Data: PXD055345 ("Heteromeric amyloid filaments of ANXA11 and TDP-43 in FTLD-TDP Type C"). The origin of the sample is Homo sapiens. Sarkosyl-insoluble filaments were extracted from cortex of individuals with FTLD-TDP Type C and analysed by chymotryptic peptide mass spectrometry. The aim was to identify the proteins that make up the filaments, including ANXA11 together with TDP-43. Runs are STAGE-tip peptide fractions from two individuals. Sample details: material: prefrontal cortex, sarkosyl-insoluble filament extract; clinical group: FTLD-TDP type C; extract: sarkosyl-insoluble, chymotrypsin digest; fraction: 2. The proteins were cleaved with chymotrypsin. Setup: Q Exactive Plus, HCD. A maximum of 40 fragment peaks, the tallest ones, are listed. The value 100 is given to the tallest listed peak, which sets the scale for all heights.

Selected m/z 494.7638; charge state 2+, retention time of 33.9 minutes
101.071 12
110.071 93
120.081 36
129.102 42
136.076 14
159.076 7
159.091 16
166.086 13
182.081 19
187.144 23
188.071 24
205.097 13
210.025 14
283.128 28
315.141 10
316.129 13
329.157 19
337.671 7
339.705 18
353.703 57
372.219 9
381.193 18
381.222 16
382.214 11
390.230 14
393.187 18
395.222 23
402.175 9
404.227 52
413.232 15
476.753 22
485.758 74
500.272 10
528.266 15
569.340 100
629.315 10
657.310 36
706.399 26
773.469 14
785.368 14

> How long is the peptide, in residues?
8 residues.

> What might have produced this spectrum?
RAILDHTY (95%)

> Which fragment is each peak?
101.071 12 unassigned
110.071 93 Imm-H
120.081 36 unassigned
129.102 42 unassigned
136.076 14 Imm-Y
159.076 7 unassigned
159.091 16 unassigned
166.086 13 unassigned
182.081 19 y1
187.144 23 unassigned
188.071 24 unassigned
205.097 13 unassigned
210.025 14 unassigned
283.128 28 y2
315.141 10 unassigned
316.129 13 unassigned
329.157 19 unassigned
337.671 7 unassigned
339.705 18 unassigned
353.703 57 b6++
372.219 9 unassigned
381.193 18 y6++
381.222 16 unassigned
382.214 11 unassigned
390.230 14 unassigned
393.187 18 unassigned
395.222 23 b7-H2O++
402.175 9 y3-H2O
404.227 52 b7++
413.232 15 unassigned
476.753 22 unassigned
485.758 74 parent-H2O++
500.272 10 unassigned
528.266 15 unassigned
569.340 100 b5
629.315 10 unassigned
657.310 36 unassigned
706.399 26 b6
773.469 14 unassigned
785.368 14 unassigned

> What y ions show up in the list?
y1, y2 and y6.

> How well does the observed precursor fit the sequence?
With a calculated m/z of 494.7642, the error comes to -0.7 ppm.